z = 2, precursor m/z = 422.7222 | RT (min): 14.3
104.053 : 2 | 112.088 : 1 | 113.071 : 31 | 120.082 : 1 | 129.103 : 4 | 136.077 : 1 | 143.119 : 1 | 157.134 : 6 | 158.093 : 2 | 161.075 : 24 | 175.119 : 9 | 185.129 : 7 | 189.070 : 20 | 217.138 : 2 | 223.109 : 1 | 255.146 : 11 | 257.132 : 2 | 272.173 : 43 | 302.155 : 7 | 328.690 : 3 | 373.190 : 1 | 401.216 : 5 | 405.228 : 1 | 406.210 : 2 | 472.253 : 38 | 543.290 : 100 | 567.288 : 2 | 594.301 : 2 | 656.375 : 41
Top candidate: GMIAAEPR (0.99)
PTMs: none
Calculated mass: 843.4273 Da
Cleavages seen: 6 of 7
Annotation:
* 175.119 = y1
* 272.173 = y2
* 401.216 = y3
* 472.253 = y4
* 543.290 = y5
* 656.375 = y6
* 328.690 = y6++
* 189.070 = b2
* 302.155 = b3
* 373.190 = b4
* 158.093 = y1-NH3
* 255.146 = y2-NH3
* 161.075 = a2
* 157.134 = internal IA-CO
* 185.129 = internal IA
* 104.053 = Imm-M
* 112.088 = Imm-R-NH3

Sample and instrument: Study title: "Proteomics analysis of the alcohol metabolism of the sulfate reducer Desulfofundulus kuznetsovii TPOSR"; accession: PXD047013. The origin of the sample is Desulfofundulus sp. TPOSR. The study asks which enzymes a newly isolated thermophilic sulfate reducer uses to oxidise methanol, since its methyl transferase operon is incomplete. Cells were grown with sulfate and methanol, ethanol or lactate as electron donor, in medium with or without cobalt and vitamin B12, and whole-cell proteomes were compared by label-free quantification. Conditions of this sample: strain: TPOSR (DSM 110707); genome: GCF_011393055.1; material: cells; treatment: lactate (20 mM) as electron donor; time: mid-exponential phase. The digestion used trypsin. The instrument was Orbitrap Exploris 480, and the fragmentation method was HCD.